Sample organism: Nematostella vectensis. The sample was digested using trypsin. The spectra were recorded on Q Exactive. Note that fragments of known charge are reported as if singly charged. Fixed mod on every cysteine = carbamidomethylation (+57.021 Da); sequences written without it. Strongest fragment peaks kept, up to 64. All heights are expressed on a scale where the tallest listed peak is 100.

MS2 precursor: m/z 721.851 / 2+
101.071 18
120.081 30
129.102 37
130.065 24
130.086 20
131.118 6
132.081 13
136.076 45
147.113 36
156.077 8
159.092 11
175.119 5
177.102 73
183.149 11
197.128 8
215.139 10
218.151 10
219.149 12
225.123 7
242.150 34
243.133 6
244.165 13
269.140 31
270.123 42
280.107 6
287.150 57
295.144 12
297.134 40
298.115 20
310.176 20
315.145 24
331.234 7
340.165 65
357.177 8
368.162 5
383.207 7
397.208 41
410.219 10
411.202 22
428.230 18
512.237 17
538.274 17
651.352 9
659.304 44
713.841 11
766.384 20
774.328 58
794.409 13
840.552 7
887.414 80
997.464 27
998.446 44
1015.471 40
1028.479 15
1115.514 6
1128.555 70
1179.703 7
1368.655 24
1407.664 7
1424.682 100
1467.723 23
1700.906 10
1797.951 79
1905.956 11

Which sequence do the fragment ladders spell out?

A neutral mass of 1441.687 Da follows from the precursor at m/z 721.851 with charge 2+.

y ladder from the C-terminus, baseline water + proton = 19.018:
y1 147.113: +128.095 = K
y2 310.176: +163.063 = Y
y3 397.208: +87.032 = S
y4 512.237: +115.029 = D
y5 659.304: +147.067 = F
y6 774.328: +115.024 = D
y7 887.414: +113.086 = L/I
y8 1015.471: +128.057 = Q
y9 1128.555: +113.084 = L/I
End of the y ladder to MH+: 314.14 = perhaps Q + W (order unknown)

From the N-terminus, the b series, with one proton (1.007) as its origin:
b2 315.145: +314.138 = perhaps Q + W (order unknown)
b3 428.230: +113.085 = L/I

That gives [314.138 Da]LQLDFDSYK; these steps do not settle the rest. Any L could be I.

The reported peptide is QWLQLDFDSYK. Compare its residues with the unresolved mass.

The gap of 314.138 is QW, calculated 314.138.
Its calculated mass is 1441.688 Da, and the precursor gives 1441.687.

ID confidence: near certain, 99%
Ion assignments: y7 (887.414); y9 (1128.555); y6 (774.328); a2 (287.150); Imm-Y (136.076); y8-NH3 (998.446); y5 (659.304); y3 (397.208); b2-H2O (297.134); y8 (1015.471); y1-H2O (129.102); y1 (147.113); LQ internal (242.150); Imm-F (120.081); y8-H2O (997.464); b2 (315.145); b3-NH3 (411.202); y2 (310.176); y1-NH3 (130.086); b2-NH3 (298.115); b6-H2O (766.384); b3 (428.230); a1 (101.071); y4 (512.237); b4-H2O (538.274); b8-H2O (1028.479); Imm-W (159.092); b3-H2O (410.219); QLD internal (357.177); b9-H2O (1115.514)